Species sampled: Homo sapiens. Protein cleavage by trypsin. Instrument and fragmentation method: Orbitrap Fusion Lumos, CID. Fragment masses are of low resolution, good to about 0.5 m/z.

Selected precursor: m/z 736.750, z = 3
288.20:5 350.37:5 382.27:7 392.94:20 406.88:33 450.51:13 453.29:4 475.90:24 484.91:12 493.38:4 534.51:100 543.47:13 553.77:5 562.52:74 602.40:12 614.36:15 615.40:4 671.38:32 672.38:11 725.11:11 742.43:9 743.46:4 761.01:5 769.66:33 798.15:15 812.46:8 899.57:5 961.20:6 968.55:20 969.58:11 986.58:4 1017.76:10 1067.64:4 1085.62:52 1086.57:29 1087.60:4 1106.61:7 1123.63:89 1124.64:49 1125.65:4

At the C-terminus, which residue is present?
R (arginine).

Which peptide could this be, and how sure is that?
[TMT6plex]-VIC[Carbamidomethyl]PISSVPGNLAGPTQLR
Estimated probability: 99%
Other candidates: -

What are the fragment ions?
- 288.20: y2
- 406.88: b5(2+)
- 450.51: b6(2+)
- 543.47: b8(2+)
- 562.52: y11(2+)
- 602.40: b3
- 614.36: y5
- 615.40: y5 iso1
- 671.38: y6
- 672.38: y6 iso1
- 725.11: b12-H2O(2+)
- 742.43: y7
- 743.46: y7 iso1
- 769.66: b13(2+)
- 798.15: b14(2+)
- 812.46: b5
- 899.57: b6
- 961.20: b17(2+)
- 968.55: b7-H2O
- 986.58: b7
- 1017.76: b18(2+)
- 1067.64: b8-H2O
- 1085.62: b8
- 1086.57: b8 iso1
- 1106.61: y11-NH3
- 1123.63: y11
- 1124.64: y11 iso1

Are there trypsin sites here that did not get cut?
No site was missed.

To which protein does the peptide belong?
Desmoglein-3 (DSG3, P32926), residues 965 to 983.

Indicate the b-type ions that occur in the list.
b3, b5, b6, b7, b8, b13, b14, b17 and b18.

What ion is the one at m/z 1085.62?
The annotation at m/z 1085.62 is b8, which stands for the first 8 residues (VICPISSV), charge 1+.